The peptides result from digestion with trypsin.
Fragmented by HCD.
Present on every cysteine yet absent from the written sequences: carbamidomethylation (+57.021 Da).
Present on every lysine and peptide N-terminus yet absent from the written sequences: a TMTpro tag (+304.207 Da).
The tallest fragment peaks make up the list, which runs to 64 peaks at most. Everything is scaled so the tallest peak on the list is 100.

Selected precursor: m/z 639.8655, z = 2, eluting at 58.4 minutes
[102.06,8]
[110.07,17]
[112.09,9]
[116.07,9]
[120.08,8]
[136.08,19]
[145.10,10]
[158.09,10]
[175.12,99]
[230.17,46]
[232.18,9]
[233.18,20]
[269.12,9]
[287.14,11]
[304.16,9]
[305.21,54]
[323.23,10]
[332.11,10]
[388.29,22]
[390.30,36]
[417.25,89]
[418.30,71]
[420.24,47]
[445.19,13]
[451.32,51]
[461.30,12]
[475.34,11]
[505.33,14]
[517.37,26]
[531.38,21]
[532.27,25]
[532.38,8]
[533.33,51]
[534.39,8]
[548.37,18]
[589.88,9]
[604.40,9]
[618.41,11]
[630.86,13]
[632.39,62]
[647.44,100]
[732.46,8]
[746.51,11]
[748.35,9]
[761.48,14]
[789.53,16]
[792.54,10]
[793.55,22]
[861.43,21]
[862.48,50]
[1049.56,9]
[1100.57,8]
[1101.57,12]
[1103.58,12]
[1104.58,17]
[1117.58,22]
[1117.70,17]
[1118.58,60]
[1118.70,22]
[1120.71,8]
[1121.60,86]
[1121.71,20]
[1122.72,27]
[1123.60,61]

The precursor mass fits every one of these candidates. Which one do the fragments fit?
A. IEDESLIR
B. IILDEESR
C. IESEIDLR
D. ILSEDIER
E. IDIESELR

Candidate D: ILSEDIER. Matched fragment ions of the b and y series: 3 for A, 5 for B, 3 for C, 10 for D and 6 for E.

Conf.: confident, 99%
Labelled peaks: 175.12 is y1 | 304.16 is y2 | 417.25 is y3 | 532.27 is y4 | 748.35 is y6 | 861.43 is y7 | 418.30 is b1 | 531.38 is b2 | 618.41 is b3 | 862.48 is b5 | 158.09 is y1-NH3 | 287.14 is y2-NH3 | 390.30 is a1 | 630.86 is parent-H2O++ | 332.11 is internal-SED | 445.19 is internal-LSED | 102.06 is E immonium | 112.09 is R-NH3 immonium | 305.21 is tag ion